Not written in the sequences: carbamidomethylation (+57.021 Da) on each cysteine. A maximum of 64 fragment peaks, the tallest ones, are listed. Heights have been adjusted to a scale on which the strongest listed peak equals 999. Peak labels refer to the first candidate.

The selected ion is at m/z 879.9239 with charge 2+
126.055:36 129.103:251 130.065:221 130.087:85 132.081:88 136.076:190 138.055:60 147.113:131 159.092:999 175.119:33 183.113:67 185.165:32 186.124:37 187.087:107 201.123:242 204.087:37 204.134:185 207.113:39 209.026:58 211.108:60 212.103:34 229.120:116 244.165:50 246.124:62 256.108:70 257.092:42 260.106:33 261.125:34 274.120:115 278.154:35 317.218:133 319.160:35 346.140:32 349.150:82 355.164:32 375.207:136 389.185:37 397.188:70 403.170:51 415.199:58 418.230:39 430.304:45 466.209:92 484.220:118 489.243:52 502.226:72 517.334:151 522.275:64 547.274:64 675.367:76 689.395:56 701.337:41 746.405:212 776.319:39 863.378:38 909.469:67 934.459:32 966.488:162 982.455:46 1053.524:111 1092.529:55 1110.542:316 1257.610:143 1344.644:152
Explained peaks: 129.103: y1-H2O | 130.087: y1-NH3 | 136.076: imm Y | 147.113: y1 | 159.092: imm W | 186.124: y2-H2O | 201.123: a2 | 204.134: y2 | 211.108: b2-H2O | 229.120: b2 | 246.124: WS-CO internal | 256.108: WS-H2O internal | 274.120: WS internal | 317.218: y3 | 349.150: FGSG internal | 397.188: b3-H2O | 415.199: b3 | 430.304: y4 | 484.220: b4-H2O | 502.226: b4 | 517.334: y5 | 746.405: y8 | 909.469: y9 | 966.488: y10 | 1053.524: y11 | 1092.529: y12-H2O | 1110.542: y12 | 1257.610: y13 | 1344.644: y14
Potential peptides: {"EVWSFGSGYGGN[+0.9840]SLLGK": "98%"}
Modifications: deamidation on N12
Formula: C80H115N19O26
Calculated mass: 1757.8261 Da
Precursor error: +4.1 ppm
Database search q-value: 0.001
Organism: Trichuris suis
Observed mass: 1757.833 Da
Order not fixed by the main ion series: E1-V2, G10-N12

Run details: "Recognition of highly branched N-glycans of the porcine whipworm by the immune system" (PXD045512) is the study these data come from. Species of origin: Trichuris suis. The enzyme used for digestion was trypsin. Recorded on Q Exactive.